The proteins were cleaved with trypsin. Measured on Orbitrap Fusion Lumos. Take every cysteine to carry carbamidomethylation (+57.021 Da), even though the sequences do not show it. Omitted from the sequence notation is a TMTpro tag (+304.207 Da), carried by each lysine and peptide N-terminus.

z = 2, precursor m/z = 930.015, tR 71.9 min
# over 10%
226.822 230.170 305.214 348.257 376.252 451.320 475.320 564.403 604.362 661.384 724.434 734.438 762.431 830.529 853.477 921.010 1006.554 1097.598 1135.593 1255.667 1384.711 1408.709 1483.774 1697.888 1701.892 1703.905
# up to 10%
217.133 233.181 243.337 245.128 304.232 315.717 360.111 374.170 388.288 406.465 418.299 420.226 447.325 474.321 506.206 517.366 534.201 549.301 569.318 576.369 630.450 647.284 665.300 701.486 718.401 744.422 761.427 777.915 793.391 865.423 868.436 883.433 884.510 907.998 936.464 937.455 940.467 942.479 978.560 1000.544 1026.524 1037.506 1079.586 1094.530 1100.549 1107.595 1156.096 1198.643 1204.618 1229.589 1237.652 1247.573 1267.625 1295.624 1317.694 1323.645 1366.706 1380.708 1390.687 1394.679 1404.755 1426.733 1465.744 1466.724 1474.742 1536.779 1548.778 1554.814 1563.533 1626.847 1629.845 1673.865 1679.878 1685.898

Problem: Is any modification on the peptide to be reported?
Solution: No, there is none to report.

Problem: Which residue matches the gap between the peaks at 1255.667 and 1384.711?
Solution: The step is 129.044; glutamate (E) has residue mass 129.043 and matches it.

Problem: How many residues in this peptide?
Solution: 11 amino acid residues.

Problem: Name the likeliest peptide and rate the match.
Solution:
1) AVEGTPFECLK (firm, 99%)

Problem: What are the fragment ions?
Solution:
* 451.320 = y1
* 564.403 = y2
* 724.434 = y3
* 853.477 = y4
* 1000.544 = y5
* 1097.598 = y6
* 549.301 = y6++
* 1198.643 = y7
* 1255.667 = y8
* 1384.711 = y9
* 1483.774 = y10
* 376.252 = b1
* 475.320 = b2
* 604.362 = b3
* 661.384 = b4
* 762.431 = b5
* 1006.554 = b7
* 1135.593 = b8
* 1295.624 = b9
* 1408.709 = b10
* 1079.586 = y6-H2O
* 1237.652 = y8-H2O
* 1366.706 = y9-H2O
* 744.422 = b5-H2O
* 1390.687 = b10-H2O
* 348.257 = a1
* 447.325 = a2
* 576.369 = a3
* 734.438 = a5
* 978.560 = a7
* 1107.595 = a8
* 1267.625 = a9
* 1380.708 = a10
* 921.010 = precursor-H2O++
* 217.133 = int(PF-CO)
* 245.128 = int(PF)
* 374.170 = int(PFE)
* 534.201 = int(PFEC)
* 647.284 = int(PFECL)
* 305.214 = intact tag

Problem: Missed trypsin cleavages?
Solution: No missed sites.